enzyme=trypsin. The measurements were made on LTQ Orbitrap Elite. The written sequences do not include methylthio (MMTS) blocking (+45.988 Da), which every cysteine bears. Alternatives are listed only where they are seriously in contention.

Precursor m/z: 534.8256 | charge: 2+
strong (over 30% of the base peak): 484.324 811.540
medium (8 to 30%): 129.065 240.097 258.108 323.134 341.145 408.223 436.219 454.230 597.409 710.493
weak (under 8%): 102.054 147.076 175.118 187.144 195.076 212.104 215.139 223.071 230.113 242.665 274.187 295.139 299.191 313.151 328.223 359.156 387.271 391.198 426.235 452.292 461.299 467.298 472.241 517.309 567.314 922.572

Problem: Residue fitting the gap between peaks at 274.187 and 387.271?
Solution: The residue matching the gap of 113.084 is leucine or isoleucine (L/I), residue mass 113.084.

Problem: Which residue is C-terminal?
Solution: Arginine, i.e. R.

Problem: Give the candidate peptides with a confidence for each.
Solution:
  EQTLIPIVR, very high

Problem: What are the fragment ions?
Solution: a1 at 102.054; y1 at 175.118; int TL-CO at 187.144; int TL at 215.139; a2 at 230.113; b2-H2O at 240.097; y4++ at 242.665; b2 at 258.108; y2 at 274.187; int TLI at 328.223; b3-H2O at 341.145; b3 at 359.156; y3 at 387.271; b4-H2O at 454.230; y8-H2O++ at 461.299; y4-NH3 at 467.298; b4 at 472.241; y4 at 484.324; b5-H2O at 567.314; y5 at 597.409; y6 at 710.493; y7 at 811.540; y8-NH3 at 922.572